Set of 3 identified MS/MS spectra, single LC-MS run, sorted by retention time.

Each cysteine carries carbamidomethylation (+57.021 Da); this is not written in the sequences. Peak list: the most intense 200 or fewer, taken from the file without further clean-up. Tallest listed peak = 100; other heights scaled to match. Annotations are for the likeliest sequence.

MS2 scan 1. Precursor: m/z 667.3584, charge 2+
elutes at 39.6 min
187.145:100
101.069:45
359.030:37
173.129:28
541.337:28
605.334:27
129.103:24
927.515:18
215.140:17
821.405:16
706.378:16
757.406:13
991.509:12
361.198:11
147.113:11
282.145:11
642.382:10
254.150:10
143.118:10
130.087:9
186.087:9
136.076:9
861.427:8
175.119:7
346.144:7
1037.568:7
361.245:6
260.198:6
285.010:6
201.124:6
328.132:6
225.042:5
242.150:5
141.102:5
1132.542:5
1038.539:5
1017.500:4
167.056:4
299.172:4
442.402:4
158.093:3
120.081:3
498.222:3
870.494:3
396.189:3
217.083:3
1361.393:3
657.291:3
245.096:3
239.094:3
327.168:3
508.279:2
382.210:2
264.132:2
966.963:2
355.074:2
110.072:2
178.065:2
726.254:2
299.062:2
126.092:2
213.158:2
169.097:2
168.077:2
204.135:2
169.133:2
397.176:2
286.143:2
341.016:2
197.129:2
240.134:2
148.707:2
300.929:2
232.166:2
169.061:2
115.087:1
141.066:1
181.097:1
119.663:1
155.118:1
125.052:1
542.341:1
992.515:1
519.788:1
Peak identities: 147.113 y1, 260.198 y2, 361.245 y3, 508.279 y4, 605.334 y5, 706.378 y6, 821.405 y7, 991.509 y9, 215.140 b2, 129.103 y1-18, 130.087 y1-17, 541.337 y5-64, 642.382 y6-64, 757.406 y7-64, 870.494 y8-64, 927.515 y9-64, 197.129 b2-18, 382.210 b4-18, 187.145 a2, 299.172 internal LQG, 328.132 internal TPM[Oxidation]-18, 346.144 internal TPM[Oxidation], 101.069 imm(Q), 542.341 y5-64 13C, 992.515 y9 13C
Possible sequences: {"TLQGIDTPM[Oxidation]TIK": "99%"}
Monoisotopic mass: 1332.6959 Da | Precursor neutral mass: 1332.702 Da

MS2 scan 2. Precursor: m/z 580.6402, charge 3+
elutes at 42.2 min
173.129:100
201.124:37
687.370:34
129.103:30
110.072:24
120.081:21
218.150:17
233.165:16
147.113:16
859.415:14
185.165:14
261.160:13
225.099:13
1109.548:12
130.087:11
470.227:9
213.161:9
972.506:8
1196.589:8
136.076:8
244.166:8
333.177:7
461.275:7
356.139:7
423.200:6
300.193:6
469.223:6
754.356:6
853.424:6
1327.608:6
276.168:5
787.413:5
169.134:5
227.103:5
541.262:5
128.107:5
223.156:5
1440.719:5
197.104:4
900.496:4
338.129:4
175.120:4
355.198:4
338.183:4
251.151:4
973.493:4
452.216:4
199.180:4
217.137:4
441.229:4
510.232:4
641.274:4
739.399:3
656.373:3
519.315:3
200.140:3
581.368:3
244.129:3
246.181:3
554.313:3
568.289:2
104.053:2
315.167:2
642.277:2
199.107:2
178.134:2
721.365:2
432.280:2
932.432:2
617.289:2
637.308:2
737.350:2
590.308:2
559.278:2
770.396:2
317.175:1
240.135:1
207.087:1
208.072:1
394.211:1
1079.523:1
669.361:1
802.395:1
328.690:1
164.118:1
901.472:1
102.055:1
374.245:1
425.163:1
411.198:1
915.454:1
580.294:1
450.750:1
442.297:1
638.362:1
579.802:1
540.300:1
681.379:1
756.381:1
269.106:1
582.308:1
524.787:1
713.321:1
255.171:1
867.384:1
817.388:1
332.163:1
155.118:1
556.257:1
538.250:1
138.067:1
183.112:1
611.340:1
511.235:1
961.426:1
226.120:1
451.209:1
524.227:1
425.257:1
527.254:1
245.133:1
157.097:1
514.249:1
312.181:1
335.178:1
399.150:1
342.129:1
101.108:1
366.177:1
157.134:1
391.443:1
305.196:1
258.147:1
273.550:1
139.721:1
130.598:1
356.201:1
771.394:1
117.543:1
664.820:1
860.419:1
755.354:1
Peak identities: 147.113 y1, 218.150 y2, 333.177 y3, 461.275 y4, 590.308 y5, 687.370 y6, 802.395 y7, 859.415 y8, 972.506 y9, 1109.548 y10, 1196.589 y11, 1440.719 y13, 770.396 y14^2, 201.124 b2, 300.193 b3, 129.103 y1-18, 130.087 y1-17, 200.140 y2-18, 315.167 y3-18, 669.361 y6-18, 335.178 y6-18^2, 183.112 b2-18, 173.129 a2, 185.165 internal LV-28, 197.104 internal SH-28, 199.107 internal PE-28, 207.087 internal SH-18, 213.161 internal LV, 217.137 internal LM-28, 223.156 internal HL-28, 225.099 internal SH, 227.103 internal PE, 240.135 internal EK-18, 244.129 internal KD, 245.133 internal LM, 251.151 internal HL, 258.147 internal EK, 332.163 internal LMS, 338.129 internal MSH-18, 338.183 internal SHL, 342.129 internal DPE, 355.198 internal PEK, 356.139 internal MSH, 399.150 internal GDPE, 423.200 internal HLGD, 469.223 internal LMSH, 470.227 internal DPEK, 541.262 internal PEKDA, 101.108 imm(K), 102.055 imm(E), 104.053 imm(M), 110.072 imm(H), 356.201 internal PEK 13C, 860.419 y8 13C
Possible sequences: {"SLVLMSHLGDPEKDAK": "99%"}
Monoisotopic mass: 1738.8924 Da | Precursor neutral mass: 1738.899 Da
Likely co-fragmented peptide: LFLMHSSVVK [z=2] - 246.181 y2, 261.160 b2, 374.245 b3, 432.280 y4, 519.315 y5, 656.373 y6, 787.413 y7, 900.496 y8

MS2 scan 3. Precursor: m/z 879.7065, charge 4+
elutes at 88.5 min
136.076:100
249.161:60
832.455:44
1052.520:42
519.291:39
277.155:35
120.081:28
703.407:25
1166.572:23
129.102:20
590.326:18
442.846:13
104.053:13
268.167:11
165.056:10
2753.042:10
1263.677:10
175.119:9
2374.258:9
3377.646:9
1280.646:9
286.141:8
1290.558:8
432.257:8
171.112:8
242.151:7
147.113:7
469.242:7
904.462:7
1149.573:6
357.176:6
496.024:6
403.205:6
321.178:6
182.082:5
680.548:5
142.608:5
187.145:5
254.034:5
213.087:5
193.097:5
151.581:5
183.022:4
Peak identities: 175.119 y1, 432.257 y4, 519.291 y5, 590.326 y6, 703.407 y7, 832.455 y8, 1166.572 y11, 277.155 b2, 249.161 a2, 286.141 internal GDL, 136.076 imm(Y)
Possible sequences: {"YLATLETNQAEVKGDLYDLVLNGYELASGSIR": "90%"}
Monoisotopic mass: 3514.7831 Da | Precursor neutral mass: 3514.797 Da

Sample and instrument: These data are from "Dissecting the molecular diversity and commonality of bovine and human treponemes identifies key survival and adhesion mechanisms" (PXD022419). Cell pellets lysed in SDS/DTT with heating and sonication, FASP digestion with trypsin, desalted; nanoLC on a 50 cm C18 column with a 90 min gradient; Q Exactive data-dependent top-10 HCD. The digesting enzyme was trypsin. The peptides were measured on Q Exactive.